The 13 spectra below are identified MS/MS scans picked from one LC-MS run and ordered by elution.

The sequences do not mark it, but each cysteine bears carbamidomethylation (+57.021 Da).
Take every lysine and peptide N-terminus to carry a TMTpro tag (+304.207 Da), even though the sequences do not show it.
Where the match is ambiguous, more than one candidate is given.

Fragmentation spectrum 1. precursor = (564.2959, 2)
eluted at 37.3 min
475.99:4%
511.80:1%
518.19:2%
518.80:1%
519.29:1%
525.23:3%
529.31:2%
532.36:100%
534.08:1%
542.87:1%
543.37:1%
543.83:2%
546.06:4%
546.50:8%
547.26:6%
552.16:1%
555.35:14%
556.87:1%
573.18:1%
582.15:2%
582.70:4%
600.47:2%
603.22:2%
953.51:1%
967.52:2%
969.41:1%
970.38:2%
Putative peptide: GYPPSM[Oxidation]R
Match probability: 90%
Calculated mass: 1126.5766 Da; Protein match: LexA repressor (lexA, A0ABY3WJ14); Organism: Streptomyces formicae
Fragment annotation: b2 at 525.23, prec-H2O^2 at 555.35

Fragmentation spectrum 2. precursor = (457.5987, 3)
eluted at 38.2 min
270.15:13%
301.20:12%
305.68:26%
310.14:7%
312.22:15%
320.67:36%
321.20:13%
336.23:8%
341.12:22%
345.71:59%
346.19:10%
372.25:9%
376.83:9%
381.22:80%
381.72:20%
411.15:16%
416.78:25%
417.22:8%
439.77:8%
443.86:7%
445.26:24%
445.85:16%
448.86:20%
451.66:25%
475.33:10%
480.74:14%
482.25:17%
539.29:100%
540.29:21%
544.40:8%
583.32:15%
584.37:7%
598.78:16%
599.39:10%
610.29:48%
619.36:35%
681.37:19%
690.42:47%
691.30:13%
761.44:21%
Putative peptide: VASGAAAGAVHR
Match probability: 99%
Calculated mass: 1369.7751 Da; Protein match: FtsK/SpoIIIE family protein, putative EssC component of Type VII secretion system (KY5_4642c, A0A291QD03); Organism: Streptomyces formicae
Fragment annotation: y6^2 at 305.68, b4^2 at 310.14, y2 at 312.22, y7^2 at 341.12, b5^2 at 345.71, b6-H2O^2 at 372.25, y8^2 at 376.83, b6^2 at 381.22, y3 at 411.15, b7^2 at 416.78, y10-H2O^2 at 439.77, b8^2 at 445.26, y10^2 at 448.86, prec-H2O^3 at 451.66, b2 at 475.33, b9^2 at 480.74, y4 at 482.25, y5 at 539.29, y5+i at 540.29, b11^2 at 598.78, y6 at 610.29, b4 at 619.36, y7 at 681.37, b5 at 690.42, b5+i at 691.30, b6 at 761.44

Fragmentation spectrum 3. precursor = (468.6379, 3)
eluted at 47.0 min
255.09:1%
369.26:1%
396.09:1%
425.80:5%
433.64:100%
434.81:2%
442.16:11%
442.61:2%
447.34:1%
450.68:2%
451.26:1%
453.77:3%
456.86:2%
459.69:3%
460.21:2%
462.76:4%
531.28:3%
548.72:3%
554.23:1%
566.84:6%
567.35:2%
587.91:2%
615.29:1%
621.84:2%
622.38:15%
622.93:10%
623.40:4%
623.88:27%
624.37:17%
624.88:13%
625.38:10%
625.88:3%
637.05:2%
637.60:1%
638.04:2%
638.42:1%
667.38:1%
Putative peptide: KLPNAPR
Match probability: 90%
Calculated mass: 1402.8906 Da; Protein match: Methionine ABC transporter ATP-binding protein (KY5_5510c, A0A291QG41); Organism: Streptomyces formicae
Fragment annotation: b2^2 at 425.80, prec-H2O^3 at 462.76, b4^2 at 531.28, b5^2 at 566.84

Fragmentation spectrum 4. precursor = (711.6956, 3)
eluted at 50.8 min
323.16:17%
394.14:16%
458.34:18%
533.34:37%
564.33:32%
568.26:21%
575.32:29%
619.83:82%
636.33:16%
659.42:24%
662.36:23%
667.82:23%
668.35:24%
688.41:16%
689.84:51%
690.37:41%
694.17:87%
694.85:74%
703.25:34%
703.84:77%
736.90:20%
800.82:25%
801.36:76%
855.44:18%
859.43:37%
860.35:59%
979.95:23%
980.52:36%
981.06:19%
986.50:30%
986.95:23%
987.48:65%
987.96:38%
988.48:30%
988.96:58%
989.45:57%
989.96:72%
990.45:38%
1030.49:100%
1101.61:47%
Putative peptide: LDEAEREPGAQSEIER
Match probability: 90%
Calculated mass: 2132.0670 Da; Protein match: Uncharacterized protein (KY5_0425, A0A291Q1P0); Organism: Streptomyces formicae
Fragment annotation: b2 at 533.34, y11^2 at 636.33, b3 at 662.36, y14^2 at 801.36, b15^2 at 979.95, y9 at 986.50

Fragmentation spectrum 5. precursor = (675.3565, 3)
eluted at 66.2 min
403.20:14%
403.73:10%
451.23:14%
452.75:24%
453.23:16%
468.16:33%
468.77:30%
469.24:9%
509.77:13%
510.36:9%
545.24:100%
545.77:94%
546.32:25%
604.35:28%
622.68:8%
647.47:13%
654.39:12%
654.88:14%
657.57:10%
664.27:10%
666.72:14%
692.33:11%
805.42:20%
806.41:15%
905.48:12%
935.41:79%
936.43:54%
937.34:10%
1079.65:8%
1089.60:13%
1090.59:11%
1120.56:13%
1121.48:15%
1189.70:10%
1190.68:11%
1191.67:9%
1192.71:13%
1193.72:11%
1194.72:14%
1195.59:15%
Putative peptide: CGVALVNAPGTVDAGYR
Match probability: 90%
Calculated mass: 2023.0482 Da; Protein match: Deoxyuridine 5'-triphosphate nucleotidohydrolase (dut, A0A291QHV0); Organism: Streptomyces formicae
Fragment annotation: y9^2 at 468.16, b8^2 at 545.24, b10^2 at 622.68, y13^2 at 666.72, b4 at 692.33, b5 at 805.42, y9 at 935.41, y9+i at 936.43, b8 at 1089.60, y11 at 1120.56

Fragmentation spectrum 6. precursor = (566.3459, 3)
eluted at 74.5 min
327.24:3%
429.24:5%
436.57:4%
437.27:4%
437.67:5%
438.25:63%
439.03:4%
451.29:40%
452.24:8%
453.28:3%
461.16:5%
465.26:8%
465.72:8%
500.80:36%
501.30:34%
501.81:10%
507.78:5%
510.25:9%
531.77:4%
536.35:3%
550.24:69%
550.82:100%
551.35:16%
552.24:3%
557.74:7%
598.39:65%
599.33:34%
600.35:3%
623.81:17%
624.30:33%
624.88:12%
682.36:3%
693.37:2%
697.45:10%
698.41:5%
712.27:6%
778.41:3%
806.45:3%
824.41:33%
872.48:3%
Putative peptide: GQTPLAGAVFK
Match probability: 90%
Calculated mass: 1696.0169 Da
Fragment annotation: y1 at 451.29, y1+i at 452.24, b7^2 at 465.26, b8^2 at 500.80, b9^2 at 550.82, y2 at 598.39, y2+i at 599.33, b10^2 at 624.30, y3 at 697.45, y3+i at 698.41, b6 at 872.48

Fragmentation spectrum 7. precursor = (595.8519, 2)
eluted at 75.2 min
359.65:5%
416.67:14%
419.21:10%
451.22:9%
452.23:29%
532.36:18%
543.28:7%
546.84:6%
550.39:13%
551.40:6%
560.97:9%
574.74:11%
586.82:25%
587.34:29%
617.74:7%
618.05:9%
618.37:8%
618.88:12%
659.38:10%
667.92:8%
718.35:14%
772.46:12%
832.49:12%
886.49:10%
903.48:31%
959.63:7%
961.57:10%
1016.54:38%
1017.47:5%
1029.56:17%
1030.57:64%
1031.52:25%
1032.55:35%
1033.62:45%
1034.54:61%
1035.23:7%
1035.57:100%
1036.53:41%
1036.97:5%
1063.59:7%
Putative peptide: NLWNALR
Match probability: 99%
Calculated mass: 1189.6892 Da
Fragment annotation: b1 at 419.21, b2 at 532.36, prec-H2O^2 at 586.82, y5 at 659.38, b3 at 718.35, y6 at 772.46, b4 at 832.49, b5-NH3 at 886.49, b5 at 903.48, b6 at 1016.54, b6+i at 1017.47

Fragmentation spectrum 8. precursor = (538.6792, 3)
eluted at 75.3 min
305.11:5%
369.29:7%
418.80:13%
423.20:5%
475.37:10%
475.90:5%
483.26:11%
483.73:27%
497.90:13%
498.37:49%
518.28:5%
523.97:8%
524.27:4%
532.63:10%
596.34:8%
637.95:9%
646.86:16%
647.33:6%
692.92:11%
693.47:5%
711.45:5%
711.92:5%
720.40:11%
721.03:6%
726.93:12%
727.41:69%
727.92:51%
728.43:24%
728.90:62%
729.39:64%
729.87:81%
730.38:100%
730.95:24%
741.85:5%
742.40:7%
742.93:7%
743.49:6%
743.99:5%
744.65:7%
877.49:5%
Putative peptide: KVLELTFR
Match probability: 90%
Calculated mass: 1613.0162 Da
Fragment annotation: y2-NH3 at 305.11, b1^2 at 369.29, b2^2 at 418.80, y3 at 423.20, b3^2 at 475.37, y4-H2O at 518.28, prec-H2O^3 at 532.63, b5^2 at 596.34, b6-H2O^2 at 637.95, b6^2 at 646.86, b7^2 at 720.40, y7 at 877.49

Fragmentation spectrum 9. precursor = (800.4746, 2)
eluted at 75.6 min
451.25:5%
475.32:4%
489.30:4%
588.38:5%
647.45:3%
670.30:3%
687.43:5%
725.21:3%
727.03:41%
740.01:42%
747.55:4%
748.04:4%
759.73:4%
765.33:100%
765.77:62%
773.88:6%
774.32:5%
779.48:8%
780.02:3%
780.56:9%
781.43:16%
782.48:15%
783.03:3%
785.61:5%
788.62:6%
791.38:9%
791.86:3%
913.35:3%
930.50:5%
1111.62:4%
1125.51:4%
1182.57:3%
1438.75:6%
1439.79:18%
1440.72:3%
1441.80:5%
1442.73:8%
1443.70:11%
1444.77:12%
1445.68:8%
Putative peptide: GILVDQPEVLGR
Match probability: 90%
Calculated mass: 1598.9316 Da; Protein match: O-methyltransferase (KY5_0301, A0A291Q0Q7); Organism: Streptomyces formicae
Fragment annotation: b2 at 475.32, b3 at 588.38, y6 at 670.30, b4 at 687.43, y7-H2O at 780.56, y7-NH3 at 781.43, prec-H2O^2 at 791.38, b6 at 930.50, y10 at 1125.51

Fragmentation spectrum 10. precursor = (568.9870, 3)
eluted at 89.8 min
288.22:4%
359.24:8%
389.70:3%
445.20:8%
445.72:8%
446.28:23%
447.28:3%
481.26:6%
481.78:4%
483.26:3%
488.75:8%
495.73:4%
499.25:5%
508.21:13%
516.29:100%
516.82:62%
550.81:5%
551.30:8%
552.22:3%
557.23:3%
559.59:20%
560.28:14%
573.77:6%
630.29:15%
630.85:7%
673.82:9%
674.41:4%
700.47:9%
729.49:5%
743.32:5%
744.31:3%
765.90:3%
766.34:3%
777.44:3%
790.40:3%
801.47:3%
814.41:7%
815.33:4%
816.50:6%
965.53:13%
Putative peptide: GESPDVSGLLSALR
Match probability: 99%
Calculated mass: 1703.9379 Da; Protein match: Tetratricopeptide repeat family (KY5_6582, A0A291QIG9); Organism: Streptomyces formicae
Fragment annotation: y2 at 288.22, y3 at 359.24, b6^2 at 445.20, y4 at 446.28, y4+i at 447.28, b7^2 at 488.75, b8-H2O^2 at 508.21, y10^2 at 516.29, b8^2 at 516.82, b3-H2O at 560.28, b9^2 at 573.77, b10^2 at 630.29, b11^2 at 673.82, b12-H2O^2 at 700.47, y7 at 729.49, b13^2 at 765.90, b5 at 790.40, y8 at 816.50

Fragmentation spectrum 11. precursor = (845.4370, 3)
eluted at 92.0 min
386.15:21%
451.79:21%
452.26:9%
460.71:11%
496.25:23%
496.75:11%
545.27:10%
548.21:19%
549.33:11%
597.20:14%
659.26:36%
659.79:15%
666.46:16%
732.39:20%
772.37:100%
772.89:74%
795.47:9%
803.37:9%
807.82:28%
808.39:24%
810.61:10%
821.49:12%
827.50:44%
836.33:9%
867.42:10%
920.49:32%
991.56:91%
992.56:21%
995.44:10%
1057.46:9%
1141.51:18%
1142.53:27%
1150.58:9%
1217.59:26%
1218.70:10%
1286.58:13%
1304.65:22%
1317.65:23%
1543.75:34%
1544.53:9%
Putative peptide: AASWTVAPEPYDSPAAAALWR
Match probability: 90%
Calculated mass: 2533.2926 Da; Protein match: Acetyltransferase (KY5_2410, A0A291Q7A0); Organism: Streptomyces formicae
Fragment annotation: b7^2 at 496.25, y4 at 545.27, y12^2 at 659.26, y14^2 at 772.37, b5-H2O at 803.37, y15^2 at 807.82, b5 at 821.49, b6 at 920.49, b7 at 991.56, b7+i at 992.56, b17^2 at 995.44, y10 at 1057.46, b9 at 1217.59, b9+i at 1218.70, y12 at 1317.65, y14 at 1543.75

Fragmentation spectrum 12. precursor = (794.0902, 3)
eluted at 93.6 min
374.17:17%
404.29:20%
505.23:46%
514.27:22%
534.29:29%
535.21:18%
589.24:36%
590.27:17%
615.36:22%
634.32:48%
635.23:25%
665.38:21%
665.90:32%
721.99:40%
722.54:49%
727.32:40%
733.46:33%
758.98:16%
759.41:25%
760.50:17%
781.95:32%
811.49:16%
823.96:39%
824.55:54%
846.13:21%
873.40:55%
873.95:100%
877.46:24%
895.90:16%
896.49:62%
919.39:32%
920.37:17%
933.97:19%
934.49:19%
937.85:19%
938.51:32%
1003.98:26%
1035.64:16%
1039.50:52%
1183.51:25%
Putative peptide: VNQIGSLTETLDAVEMAQR via the M+1 peak
Match probability: 90%
Calculated mass: 2378.2436 Da
Fragment annotation: y3 at 374.17, b1 at 404.29, y4 at 505.23, y5 at 634.32, y5+i at 635.23, b10-H2O^2 at 665.38, b11-H2O^2 at 721.99, y6 at 733.46, b4 at 759.41, b13^2 at 823.96, b14^2 at 873.95, y8 at 919.39, y8+i at 920.37, b15^2 at 937.85, b16^2 at 1003.98, b17^2 at 1039.50

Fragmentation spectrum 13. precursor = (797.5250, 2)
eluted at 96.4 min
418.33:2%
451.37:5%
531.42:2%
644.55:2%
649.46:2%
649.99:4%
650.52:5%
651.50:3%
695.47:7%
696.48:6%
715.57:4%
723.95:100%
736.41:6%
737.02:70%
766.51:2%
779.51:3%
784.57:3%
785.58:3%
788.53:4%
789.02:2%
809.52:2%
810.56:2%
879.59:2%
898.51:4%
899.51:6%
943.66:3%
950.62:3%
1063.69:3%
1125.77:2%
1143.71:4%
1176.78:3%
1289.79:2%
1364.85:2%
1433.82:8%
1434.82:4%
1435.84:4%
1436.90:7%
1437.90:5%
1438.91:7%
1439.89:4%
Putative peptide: IILALDTVK
Match probability: 90%
Calculated mass: 1593.0362 Da; Protein match: Putative nucleotide sugar-1-phosphate transferase (KY5_7127, A0A291QL22); Organism: Streptomyces formicae
Fragment annotation: b1 at 418.33, y1 at 451.37, b2 at 531.42, b3 at 644.55, y3 at 651.50, b4 at 715.57, y4 at 766.51, prec-H2O^2 at 788.53, b5-H2O at 810.56, y5 at 879.59, b6 at 943.66, y6 at 950.62, y7 at 1063.69, b8-H2O at 1125.77, b8 at 1143.71, y8 at 1176.78

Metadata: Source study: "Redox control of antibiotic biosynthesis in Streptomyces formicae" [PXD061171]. This one is from Streptomyces formicae. The sample: material: whole-cell biomass; medium: SFM agar; time: 5 days growth. Enzymatic digestion was performed using trypsin. How were the spectra acquired? On Orbitrap Eclipse, using CID. Fragment masses are of low resolution, good to about 0.5 m/z.